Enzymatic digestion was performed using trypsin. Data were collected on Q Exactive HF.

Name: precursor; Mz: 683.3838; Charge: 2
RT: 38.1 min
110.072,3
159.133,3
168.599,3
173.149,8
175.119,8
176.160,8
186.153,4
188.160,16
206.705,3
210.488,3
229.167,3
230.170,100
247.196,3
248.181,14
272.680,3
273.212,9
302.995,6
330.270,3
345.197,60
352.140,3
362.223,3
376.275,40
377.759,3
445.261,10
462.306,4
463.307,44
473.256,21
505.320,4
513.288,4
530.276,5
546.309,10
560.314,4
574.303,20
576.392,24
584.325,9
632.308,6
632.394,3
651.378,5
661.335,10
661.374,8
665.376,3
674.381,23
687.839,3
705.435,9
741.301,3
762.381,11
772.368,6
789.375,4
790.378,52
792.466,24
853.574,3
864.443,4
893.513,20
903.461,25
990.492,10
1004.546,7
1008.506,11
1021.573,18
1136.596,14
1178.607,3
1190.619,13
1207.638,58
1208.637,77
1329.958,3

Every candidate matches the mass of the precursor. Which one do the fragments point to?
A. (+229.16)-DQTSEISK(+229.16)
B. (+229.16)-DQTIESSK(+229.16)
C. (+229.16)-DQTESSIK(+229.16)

Answer: A
Matched ions (b and y): 14 for A, 10 for B and 10 for C.

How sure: 99%
What each peak is:
intact tag: 230.170
b1: 345.197
y1: 376.275
a2: 445.261
y2: 463.307
b2: 473.256
a3: 546.309
b3: 574.303
y3: 576.392
b4: 661.335
parent-H2O++: 674.381
y4: 705.435
a5: 762.381
b5-H2O: 772.368
b5: 790.378
y5: 792.466
y6: 893.513
b6: 903.461
b7: 990.492
y7-NH3: 1004.546
y7: 1021.573